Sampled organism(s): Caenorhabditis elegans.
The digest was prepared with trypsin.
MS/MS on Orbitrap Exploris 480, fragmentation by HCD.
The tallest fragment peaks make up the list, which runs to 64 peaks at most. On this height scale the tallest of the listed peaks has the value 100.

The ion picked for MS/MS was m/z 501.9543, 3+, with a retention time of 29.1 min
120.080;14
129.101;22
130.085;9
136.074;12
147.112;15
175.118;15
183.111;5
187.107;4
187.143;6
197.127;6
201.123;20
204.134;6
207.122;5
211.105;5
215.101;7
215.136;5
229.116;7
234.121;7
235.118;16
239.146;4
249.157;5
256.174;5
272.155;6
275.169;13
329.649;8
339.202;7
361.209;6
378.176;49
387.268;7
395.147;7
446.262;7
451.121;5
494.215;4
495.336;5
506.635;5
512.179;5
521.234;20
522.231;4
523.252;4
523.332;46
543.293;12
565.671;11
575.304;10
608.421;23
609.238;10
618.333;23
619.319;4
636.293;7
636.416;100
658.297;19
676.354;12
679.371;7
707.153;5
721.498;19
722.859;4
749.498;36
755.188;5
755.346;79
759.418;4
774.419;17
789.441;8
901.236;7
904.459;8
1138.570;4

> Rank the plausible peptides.
VRPVALIPHC[+57.0215]VDK
Reliability: confident
Close rivals: nothing close

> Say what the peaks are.
| m/z | ion |
|---|---|
| 120.080 | b2-NH3++ |
| 129.101 | y1-H2O |
| 130.085 | y1-NH3 |
| 147.112 | y1 |
| 187.107 | internal VD-CO |
| 197.127 | internal PV |
| 207.122 | internal PH-CO |
| 215.101 | internal VD |
| 235.118 | internal PH |
| 239.146 | b2-NH3 |
| 256.174 | b2 |
| 329.649 | y5++ |
| 361.209 | y3 |
| 378.176 | y6++ |
| 395.147 | internal PHC[+57.0215] |
| 494.215 | internal PHC[+57.0215]V |
| 495.336 | a5 |
| 521.234 | y4 |
| 523.332 | b5 |
| 608.421 | a6 |
| 609.238 | internal PHC[+57.0215]VD |
| 636.416 | b6 |
| 658.297 | y5 |
| 679.371 | b12++ |
| 749.498 | b7 |
| 755.346 | y6 |

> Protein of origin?
NAD-dependent protein deacetylase sir-2.1 (sir-2.1, Q21921), residues 332 to 344.

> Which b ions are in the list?
b2, b5, b6, b7 and b12.